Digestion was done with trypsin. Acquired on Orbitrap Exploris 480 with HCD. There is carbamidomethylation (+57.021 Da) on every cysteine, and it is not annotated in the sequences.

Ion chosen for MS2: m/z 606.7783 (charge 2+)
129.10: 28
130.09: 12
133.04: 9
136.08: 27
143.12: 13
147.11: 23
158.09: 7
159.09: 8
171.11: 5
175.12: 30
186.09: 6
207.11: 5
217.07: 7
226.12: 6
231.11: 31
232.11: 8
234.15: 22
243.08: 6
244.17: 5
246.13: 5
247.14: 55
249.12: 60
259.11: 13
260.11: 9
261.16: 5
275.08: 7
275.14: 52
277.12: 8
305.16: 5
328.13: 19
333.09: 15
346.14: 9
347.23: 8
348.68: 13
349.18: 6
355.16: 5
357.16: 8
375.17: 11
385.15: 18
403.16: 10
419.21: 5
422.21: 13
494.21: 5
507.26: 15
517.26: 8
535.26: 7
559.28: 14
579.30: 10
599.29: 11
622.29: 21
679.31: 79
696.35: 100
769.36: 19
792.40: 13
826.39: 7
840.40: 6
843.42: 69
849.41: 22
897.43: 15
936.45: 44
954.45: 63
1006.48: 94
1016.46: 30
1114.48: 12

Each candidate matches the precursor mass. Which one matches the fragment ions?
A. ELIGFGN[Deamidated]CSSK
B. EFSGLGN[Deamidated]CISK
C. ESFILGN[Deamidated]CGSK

Result: B, EFSGLGN[Deamidated]CISK.

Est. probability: 0.90
Explained peaks:
- 129.10: y1-H2O
- 130.09: y1-NH3
- 133.04: Imm-C(cam)
- 147.11: y1
- 234.15: y2
- 249.12: a2
- 259.11: b2-H2O
- 277.12: b2
- 333.09: GN[Deamidated]C internal
- 346.14: b3-H2O
- 347.23: y3
- 403.16: b4-H2O
- 507.26: y4
- 622.29: y5
- 679.31: y6
- 792.40: y7
- 849.41: y8
- 936.45: y9